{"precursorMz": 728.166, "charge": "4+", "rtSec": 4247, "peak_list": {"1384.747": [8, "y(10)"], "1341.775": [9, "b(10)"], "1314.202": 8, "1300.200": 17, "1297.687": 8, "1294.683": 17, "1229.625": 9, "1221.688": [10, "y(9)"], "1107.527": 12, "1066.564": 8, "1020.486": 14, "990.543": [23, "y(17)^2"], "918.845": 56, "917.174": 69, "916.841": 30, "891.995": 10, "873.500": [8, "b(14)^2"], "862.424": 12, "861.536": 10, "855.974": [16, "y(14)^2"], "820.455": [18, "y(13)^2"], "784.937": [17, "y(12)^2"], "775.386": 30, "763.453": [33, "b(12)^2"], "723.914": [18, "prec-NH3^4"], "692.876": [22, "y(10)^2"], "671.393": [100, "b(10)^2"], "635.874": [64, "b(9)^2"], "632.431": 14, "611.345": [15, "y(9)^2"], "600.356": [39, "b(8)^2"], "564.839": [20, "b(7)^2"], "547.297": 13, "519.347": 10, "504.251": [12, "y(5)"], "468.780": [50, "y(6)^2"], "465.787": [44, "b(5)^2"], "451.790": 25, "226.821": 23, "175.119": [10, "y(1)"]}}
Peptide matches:
1) (tmtpro)-RIINEPTAAALAYGLDK(tmtpro)GTGNR [99%]
Calculated mass: 2908.6380 Da
Explained intensity: 57%
Backbone bonds with an ion: 11 of 21
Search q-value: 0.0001
Measured neutral mass: 2908.635 Da
Residues whose order the peaks leave open: R1-E5, P6-T7, L11-A12, L15-D16, G18-N21

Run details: The digest was prepared with trypsin. Instrument used: Orbitrap Fusion Lumos.